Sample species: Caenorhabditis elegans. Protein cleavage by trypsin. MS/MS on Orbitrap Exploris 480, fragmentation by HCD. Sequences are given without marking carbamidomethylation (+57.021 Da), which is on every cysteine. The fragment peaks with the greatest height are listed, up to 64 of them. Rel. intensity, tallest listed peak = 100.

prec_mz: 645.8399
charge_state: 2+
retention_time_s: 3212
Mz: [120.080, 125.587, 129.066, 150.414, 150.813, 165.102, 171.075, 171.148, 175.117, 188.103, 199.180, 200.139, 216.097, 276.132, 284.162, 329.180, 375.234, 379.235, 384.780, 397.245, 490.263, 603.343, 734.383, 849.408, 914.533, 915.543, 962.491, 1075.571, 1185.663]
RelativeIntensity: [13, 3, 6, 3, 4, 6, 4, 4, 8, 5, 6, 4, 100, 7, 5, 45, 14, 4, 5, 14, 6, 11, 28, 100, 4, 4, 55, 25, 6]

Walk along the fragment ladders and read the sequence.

A neutral mass of 1289.665 Da follows from the precursor at m/z 645.8399 with charge 2+.

The y ladder begins at 19.018 (water plus a proton) and is read from the C-terminus:
y1 175.117: +156.099 = R
y3 375.234: +200.117 = tentatively L/I + S, or T + V, order unknown
y4 490.263: +115.029 = D
y5 603.343: +113.080 = L/I
y6 734.383: +131.040 = M
y7 849.408: +115.025 = D
y8 962.491: +113.083 = L/I
y9 1075.571: +113.080 = L/I
Final y -> MH+: 215.10 = tentatively N + T, or Q + S, order unknown

b-ion series, N-terminus onward, starting at 1.007 (a proton):
b2 216.097: +215.090 = tentatively N + T, or Q + S, order unknown
b3 329.180: +113.083 = L/I

Partial sequence: (215.090 Da)LLDMLD(200.117 Da)R. L = Leu or Ile.

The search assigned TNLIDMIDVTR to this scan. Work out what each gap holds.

Gap 215.090 -> TN (215.091)
Gap 200.117 -> VT (200.116)
Total: 1289.665 Da calculated, 1289.665 Da from the precursor.

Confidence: 0.99
Annotation: 175.117 = y_1; 188.103 = a_2; 216.097 = b_2; 329.180 = b_3; 375.234 = y_3; 490.263 = y_4; 603.343 = y_5; 734.383 = y_6; 849.408 = y_7; 962.491 = y_8; 1075.571 = y_9